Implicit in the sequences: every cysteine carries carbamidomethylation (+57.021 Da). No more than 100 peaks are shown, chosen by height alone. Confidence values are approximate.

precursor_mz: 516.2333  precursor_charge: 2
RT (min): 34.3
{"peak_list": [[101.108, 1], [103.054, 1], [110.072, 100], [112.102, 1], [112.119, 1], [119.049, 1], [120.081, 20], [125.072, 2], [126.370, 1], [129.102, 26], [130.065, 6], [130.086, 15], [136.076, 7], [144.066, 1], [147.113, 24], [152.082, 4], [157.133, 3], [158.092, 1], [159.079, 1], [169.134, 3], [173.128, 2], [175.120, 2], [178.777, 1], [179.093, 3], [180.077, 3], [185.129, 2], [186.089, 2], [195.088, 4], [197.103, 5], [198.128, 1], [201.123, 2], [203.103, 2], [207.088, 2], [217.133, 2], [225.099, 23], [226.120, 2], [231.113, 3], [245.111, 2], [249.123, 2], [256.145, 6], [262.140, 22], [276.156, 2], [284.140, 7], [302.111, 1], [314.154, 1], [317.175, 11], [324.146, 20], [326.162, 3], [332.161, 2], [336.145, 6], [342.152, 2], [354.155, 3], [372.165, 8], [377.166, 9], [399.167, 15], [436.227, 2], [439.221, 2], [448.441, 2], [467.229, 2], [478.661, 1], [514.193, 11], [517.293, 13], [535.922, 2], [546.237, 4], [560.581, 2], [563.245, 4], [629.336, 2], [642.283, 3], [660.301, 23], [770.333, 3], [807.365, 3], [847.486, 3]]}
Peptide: HSFPWDDK - 0.99
Formula: C48H62N12O14
Monoisotopic mass: 1030.4508 Da
Error: +1.2 ppm
Matched intensity: 71%
Protein match: Superoxide dismutase [Cu-Zn] (sodC, S5ZKF1)
Fragment matches: {"110.072": "imm H", "129.102": "y1-H2O+", "147.113": "y1+", "660.301": "y5+", "225.099": "b2+", "262.140": "y2+", "120.081": "imm F", "130.086": "y1-NH3+", "399.167": "int(PWD)", "514.193": "int(PWDD)", "377.166": "y3+", "372.165": "b3+", "284.140": "int(PW)", "256.145": "int(PW-CO)", "197.103": "a2+", "563.245": "y4+", "546.237": "int(FPWD)", "354.155": "b3-H2O+", "807.365": "y6+", "770.333": "b6+", "642.283": "y5-H2O+", "245.111": "y2-NH3+", "207.088": "b2-H2O+", "332.161": "int(SFP)", "302.111": "int(WD)", "101.108": "imm K"}

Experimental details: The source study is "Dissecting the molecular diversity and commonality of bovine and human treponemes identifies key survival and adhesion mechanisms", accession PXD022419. Proteins were cut into peptides with trypsin. Instrument = Q Exactive.